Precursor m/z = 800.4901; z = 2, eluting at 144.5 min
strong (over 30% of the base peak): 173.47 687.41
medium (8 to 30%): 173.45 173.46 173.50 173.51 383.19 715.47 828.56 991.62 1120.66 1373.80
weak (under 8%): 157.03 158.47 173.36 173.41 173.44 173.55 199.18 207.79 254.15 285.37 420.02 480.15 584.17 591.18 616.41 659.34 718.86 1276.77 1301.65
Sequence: LLPGVEYLVSVIAVK - high
Elemental formula: C77H130N16O20
Mass error: +0.6 ppm
Share of listed intensity explained: 42%
Backbone bonds with an ion: 7 of 14
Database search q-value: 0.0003
Observed mass: 1598.966 Da
Peak assignments: 199.18 a2 | 254.15 internal PGV | 383.19 internal PGVE | 616.41 y6 | 659.34 internal PGVEYL | 687.41 y13²⁺ | 715.47 y7 | 828.56 y8 | 991.62 y9 | 1120.66 y10 | 1276.77 y12 | 1373.80 y13

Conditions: Sample: Sus scrofa. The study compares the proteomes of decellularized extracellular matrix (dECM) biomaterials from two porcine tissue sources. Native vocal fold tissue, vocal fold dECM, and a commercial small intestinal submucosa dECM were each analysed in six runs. Conditions of this sample: material: small intestinal submucosa; treatment: decellularized (commercial). Digestion enzyme: trypsin. MS used: Orbitrap Fusion.